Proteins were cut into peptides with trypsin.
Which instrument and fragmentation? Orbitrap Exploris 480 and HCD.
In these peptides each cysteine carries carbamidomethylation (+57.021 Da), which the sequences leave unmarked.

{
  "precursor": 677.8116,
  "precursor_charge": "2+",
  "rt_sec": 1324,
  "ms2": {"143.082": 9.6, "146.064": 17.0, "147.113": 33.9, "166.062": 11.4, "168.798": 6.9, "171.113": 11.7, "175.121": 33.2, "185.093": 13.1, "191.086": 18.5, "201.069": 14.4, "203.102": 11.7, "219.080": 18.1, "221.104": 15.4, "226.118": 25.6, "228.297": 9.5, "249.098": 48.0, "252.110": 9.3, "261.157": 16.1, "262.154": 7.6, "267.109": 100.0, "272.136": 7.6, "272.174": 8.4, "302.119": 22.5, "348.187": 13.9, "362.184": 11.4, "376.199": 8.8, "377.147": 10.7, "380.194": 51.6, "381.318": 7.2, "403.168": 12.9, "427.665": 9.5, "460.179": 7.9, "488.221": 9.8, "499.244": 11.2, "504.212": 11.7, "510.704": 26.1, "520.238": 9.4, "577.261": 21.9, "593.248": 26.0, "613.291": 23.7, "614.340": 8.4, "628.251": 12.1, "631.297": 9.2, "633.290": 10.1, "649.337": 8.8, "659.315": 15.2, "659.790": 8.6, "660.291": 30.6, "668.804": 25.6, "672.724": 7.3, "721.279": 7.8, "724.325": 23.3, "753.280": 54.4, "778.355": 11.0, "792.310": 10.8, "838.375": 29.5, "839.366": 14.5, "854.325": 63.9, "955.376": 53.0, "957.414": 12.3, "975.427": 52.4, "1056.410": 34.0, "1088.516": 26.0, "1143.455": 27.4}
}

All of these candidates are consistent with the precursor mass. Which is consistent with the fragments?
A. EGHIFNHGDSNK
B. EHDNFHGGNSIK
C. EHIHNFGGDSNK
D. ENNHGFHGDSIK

Selected: C, EHIHNFGGDSNK.

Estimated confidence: 0.99
Identified fragments: {"b2": 267.109, "y9": 975.427, "b3": 380.194, "b2-18": 249.098, "y1": 147.113, "y8": 838.375, "y10": 1088.516, "p-18^2": 668.804, "y11^2": 613.291, "y7": 724.325, "y6": 577.261, "y2": 261.157, "y3": 348.187, "y9-18": 957.414, "b9^2": 504.212, "b3-18": 362.184, "b4-18": 499.244, "b6": 778.355, "int FGGD": 377.147, "y9^2": 488.221, "y5": 520.238, "int HN": 252.110, "b5": 631.297}